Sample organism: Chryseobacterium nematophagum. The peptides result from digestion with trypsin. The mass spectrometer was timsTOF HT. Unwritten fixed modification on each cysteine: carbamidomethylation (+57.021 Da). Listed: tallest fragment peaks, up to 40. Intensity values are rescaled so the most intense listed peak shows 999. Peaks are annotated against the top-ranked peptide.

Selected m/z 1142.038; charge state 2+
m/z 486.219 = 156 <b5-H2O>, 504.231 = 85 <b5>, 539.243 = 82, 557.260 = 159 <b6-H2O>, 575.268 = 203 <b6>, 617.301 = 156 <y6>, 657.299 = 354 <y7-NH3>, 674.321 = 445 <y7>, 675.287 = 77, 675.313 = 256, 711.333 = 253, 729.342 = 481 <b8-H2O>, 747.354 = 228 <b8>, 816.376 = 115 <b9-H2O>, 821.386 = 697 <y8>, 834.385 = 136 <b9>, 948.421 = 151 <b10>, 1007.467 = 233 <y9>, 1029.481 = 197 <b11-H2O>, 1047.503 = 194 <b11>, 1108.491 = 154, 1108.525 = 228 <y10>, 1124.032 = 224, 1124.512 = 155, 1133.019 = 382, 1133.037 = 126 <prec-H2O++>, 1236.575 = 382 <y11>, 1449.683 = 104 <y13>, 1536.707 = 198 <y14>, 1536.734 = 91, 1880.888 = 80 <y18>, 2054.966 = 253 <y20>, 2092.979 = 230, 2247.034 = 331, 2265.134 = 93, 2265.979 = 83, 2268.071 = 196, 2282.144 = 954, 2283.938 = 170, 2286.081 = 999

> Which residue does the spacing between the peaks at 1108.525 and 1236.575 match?
The peaks are 128.050 apart, matching glutamine (Q) with residue mass 128.059.

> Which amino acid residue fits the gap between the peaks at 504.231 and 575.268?
They sit 71.037 apart, and that matches alanine (A) (residue mass 71.037).

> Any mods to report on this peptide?
Modifications to report: none.

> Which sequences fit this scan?
1. EVSSTATASNVQTWFGGNNNAK (confidence 99%)

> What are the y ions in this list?
y6, y7, y8, y9, y10, y11, y13, y14, y18 and y20.